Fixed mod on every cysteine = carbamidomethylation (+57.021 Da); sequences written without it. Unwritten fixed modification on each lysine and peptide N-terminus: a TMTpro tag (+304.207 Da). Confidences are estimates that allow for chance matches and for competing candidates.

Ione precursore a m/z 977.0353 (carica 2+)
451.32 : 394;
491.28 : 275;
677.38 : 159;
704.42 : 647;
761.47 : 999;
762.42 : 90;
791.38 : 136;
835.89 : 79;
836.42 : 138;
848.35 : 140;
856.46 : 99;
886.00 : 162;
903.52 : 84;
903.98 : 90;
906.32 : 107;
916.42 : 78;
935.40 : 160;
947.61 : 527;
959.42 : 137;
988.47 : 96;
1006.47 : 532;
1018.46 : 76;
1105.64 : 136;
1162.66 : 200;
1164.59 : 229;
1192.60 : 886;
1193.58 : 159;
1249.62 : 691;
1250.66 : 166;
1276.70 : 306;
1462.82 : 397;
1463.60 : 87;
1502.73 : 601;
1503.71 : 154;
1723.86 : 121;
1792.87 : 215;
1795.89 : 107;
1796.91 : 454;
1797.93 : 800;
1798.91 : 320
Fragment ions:
- 451.32: y_1
- 491.28: b_1
- 677.38: b_2
- 704.42: y_4
- 761.47: y_5
- 762.42: y_5 isotope
- 791.38: b_3
- 848.35: b_4
- 935.40: b_5
- 947.61: y_6
- 988.47: b_6-H2O
- 1006.47: b_6
- 1018.46: y_7
- 1105.64: y_8
- 1162.66: y_9
- 1164.59: a_7
- 1192.60: b_7
- 1193.58: b_7 isotope
- 1249.62: b_8
- 1250.66: b_8 isotope
- 1276.70: y_10
- 1462.82: y_11
- 1502.73: b_11
- 1503.71: b_11 isotope
Proposed sequence: WWNGSAWGPGVK 99%
Elemental formula: C81[13C]14H135N19[15N]4O21
Calculated monoisotopic mass: 1952.0554 Da
Mass error: +0.3 ppm
Share of listed intensity explained: 73%
Bonds covered: 9 of 11
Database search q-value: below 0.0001
Measured neutral mass: 1952.056 Da
Residues the ladder does not order: P9-V11

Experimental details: The origin of the sample is Streptomyces formicae. The sample: material: whole-cell biomass; medium: SFM agar; time: 5 days growth. Digestion: trypsin. How were the spectra acquired? On Orbitrap Eclipse, using CID. Fragment tolerance: 0.5 m/z.